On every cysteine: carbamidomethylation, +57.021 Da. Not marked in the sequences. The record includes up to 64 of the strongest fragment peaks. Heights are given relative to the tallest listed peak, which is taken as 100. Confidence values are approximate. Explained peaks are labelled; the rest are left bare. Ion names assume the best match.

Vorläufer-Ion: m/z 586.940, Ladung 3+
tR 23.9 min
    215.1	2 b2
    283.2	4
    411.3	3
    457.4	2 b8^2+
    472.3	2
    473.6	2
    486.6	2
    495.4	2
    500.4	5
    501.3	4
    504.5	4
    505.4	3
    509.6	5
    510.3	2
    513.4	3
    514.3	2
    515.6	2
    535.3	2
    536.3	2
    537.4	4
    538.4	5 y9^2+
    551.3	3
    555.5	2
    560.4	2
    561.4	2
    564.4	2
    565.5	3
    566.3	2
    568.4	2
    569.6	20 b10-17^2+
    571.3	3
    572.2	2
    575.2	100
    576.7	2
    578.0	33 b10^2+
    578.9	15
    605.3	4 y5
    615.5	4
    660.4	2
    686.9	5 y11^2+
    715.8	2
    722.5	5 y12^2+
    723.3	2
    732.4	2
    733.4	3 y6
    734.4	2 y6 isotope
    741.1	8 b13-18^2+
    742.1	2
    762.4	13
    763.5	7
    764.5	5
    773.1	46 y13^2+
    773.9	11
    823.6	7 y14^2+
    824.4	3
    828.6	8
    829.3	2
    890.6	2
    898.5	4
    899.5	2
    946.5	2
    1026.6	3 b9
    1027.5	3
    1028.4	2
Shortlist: {"LTTACHDNLQQDTNK": 0.99}
Chemical formula: C70H115N23O28S
Theoretical neutral mass: 1757.8003 Da
Matched intensity: 35%
Bonds covered: 8 of 14
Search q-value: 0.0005
Measured neutral mass: 1757.798 Da
Residues whose order the peaks leave open: C5-H6, D7-N8, Q11-K15

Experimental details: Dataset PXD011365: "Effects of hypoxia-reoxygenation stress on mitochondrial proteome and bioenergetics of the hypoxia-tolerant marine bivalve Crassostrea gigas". Taxon: Magallana gigas. Conditions of this sample: material: gill mitochondria; extract: phosphoprotein-enriched mitochondrial proteins. Enzymatic digestion was performed using trypsin. How were the ions fragmented? By CID. Expect fragment mass errors of up to 0.5 m/z.